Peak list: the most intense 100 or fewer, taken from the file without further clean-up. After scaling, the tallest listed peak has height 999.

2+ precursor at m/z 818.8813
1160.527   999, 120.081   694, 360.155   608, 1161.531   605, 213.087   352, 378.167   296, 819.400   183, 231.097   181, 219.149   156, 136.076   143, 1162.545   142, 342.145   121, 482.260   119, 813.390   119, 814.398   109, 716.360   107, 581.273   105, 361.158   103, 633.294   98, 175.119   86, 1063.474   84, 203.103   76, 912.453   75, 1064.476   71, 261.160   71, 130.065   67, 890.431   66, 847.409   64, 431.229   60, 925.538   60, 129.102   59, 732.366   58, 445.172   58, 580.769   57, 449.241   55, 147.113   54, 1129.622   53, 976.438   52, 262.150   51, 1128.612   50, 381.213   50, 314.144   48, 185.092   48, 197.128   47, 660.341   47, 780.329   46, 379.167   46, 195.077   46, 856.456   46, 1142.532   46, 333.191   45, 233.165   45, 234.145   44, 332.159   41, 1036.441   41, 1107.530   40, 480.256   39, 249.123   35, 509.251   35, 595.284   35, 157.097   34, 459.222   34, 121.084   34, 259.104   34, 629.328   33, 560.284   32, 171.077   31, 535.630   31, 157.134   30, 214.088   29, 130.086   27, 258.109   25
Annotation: 147.113 [y1], 234.145 [y2], 381.213 [y3], 482.260 [y4], 629.328 [y5], 716.360 [y6], 847.409 [y7], 976.438 [y8], 1063.474 [y9], 1160.527 [y10], 580.769 [y10++], 231.097 [b2], 378.167 [b3], 129.102 [y1-H2O], 130.086 [y1-NH3], 213.087 [b2-H2O], 360.155 [b3-H2O], 459.222 [b4-H2O], 203.103 [a2], 157.097 [PS-CO internal], 185.092 [PS internal], 197.128 [VP internal], 249.123 [TF internal], 431.229 [FVPS internal], 445.172 [PSEM internal], 120.081 [immonium F], 121.084 [immonium F isotope], 214.088 [b2-H2O isotope], 361.158 [b3-H2O isotope], 379.167 [b3 isotope], 1064.476 [y9 isotope], 1161.531 [y10 isotope]
Plausible peptides:
  ETFVPSEMSFTFSK (high)
Molecular formula: C75H109N15O24S
Calculated mass: 1635.7491 Da
Intensity explained: 66%
Bond coverage: 12 of 13
Measured neutral mass: 1635.748 Da
Further peaks fit a co-eluting peptide: SGGGIHEFSDSQFGHVFAFGESR (3+), giving 175.119 [y1], 259.104 [b4], 262.150 [y2], 595.284 [y5], 813.390 [y7], 912.453 [y8]

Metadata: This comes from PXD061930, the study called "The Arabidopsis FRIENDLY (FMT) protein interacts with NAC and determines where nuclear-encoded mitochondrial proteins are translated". Organism: Arabidopsis thaliana. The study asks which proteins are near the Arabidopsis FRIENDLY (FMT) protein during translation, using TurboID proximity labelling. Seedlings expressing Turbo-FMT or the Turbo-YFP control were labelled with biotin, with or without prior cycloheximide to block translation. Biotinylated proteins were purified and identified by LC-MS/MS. Experimental condition: material: seedlings; time: 8 days growth, 6 h biotin labelling; medium: liquid medium; extract: streptavidin-purified biotinylated proteins, on-bead trypsin digest. The protein sample was treated with trypsin for digestion. These spectra were measured on Q Exactive Plus.